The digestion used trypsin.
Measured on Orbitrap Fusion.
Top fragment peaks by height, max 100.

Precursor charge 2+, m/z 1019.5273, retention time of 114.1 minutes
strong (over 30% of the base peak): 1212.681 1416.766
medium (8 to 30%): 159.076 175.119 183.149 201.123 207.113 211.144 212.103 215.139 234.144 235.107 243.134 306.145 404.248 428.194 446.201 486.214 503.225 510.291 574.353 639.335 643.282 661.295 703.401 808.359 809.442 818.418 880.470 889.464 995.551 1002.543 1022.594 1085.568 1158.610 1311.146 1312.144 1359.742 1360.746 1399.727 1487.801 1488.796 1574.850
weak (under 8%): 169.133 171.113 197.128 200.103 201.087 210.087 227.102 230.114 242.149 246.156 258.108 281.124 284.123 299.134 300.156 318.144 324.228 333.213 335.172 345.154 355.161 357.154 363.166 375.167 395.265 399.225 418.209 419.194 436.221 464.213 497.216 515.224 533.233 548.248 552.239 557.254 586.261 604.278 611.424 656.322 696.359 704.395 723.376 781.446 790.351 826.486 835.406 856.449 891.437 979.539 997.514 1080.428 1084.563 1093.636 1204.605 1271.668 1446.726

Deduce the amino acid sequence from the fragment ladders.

Precursor at m/z 1019.5273 and 2+, hence neutral mass 2037.040 Da.

Start at 19.018 (water plus a proton) and follow the y series from the C-terminus:
y2 234.144: +215.126 = a gap that fits K + S (order open)
y3 333.213: +99.069 = V
y4 404.248: +71.035 = A
y6 574.353: +170.105 = a gap that fits A + V, or G + L/I (order open)
y7 703.401: +129.048 = E
y8 818.418: +115.017 = D
y9 889.464: +71.046 = A
y10 1002.543: +113.079 = L/I
y12 1212.681: +210.138 = a gap that fits L/I + P (order open)
y13 1359.742: +147.061 = F
y14 1416.766: +57.024 = G
y15 1487.801: +71.035 = A
y16 1574.850: +87.049 = S
Gap between the last y ion and the whole peptide (MH+): 463.20 = an unassigned stretch

The b ions, taken from the N-terminus, build up from a proton (1.007):
b2 235.107: +234.100 = a gap that fits A + Y, or F + S, or H + P (order open)
b3 306.145: +71.038 = A
b4 363.166: +57.021 = G
b5 464.213: +101.047 = T

These steps get as far as (234.100 Da)AGTSAGF(210.138 Da)LADE(170.105 Da)AV(215.126 Da), leaving the gaps open. Each L may be isoleucine.

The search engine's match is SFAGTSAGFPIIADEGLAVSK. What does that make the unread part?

The gap of 234.100 is SF, calculated 234.100.
The gap of 210.138 is PI, calculated 210.137.
The gap of 170.105 is GL, calculated 170.106.
The gap of 215.126 is SK, calculated 215.127.
The peptide's calculated mass is 2037.042 Da.

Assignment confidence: very high, 99%
Fragment assignments: {"159.076": "int(GT)", "171.113": "int(GL)", "183.149": "int(PI-CO)", "207.113": "a2", "211.144": "int(PI)", "212.103": "int(AGT-H2O)", "230.114": "int(AGT)", "234.144": "y2", "235.107": "b2", "242.149": "int(GLA)", "300.156": "int(IAD)", "306.145": "b3", "324.228": "int(PII)", "333.213": "y3", "335.172": "a4", "345.154": "b4-H2O", "363.166": "b4", "395.265": "int(PIIA)", "404.248": "y4", "436.221": "a5", "446.201": "b5-H2O", "464.213": "b5", "510.291": "int(PIIAD)", "533.233": "b6-H2O", "574.353": "y6", "604.278": "b7-H2O", "639.335": "int(PIIADE)", "661.295": "b8-H2O", "703.401": "y7", "808.359": "b9-H2O", "818.418": "y8", "889.464": "y9", "1002.543": "y10", "1212.681": "y12", "1359.742": "y13", "1360.746": "y13 M+1", "1399.727": "y14-NH3", "1416.766": "y14", "1487.801": "y15", "1488.796": "y15 M+1", "1574.850": "y16"}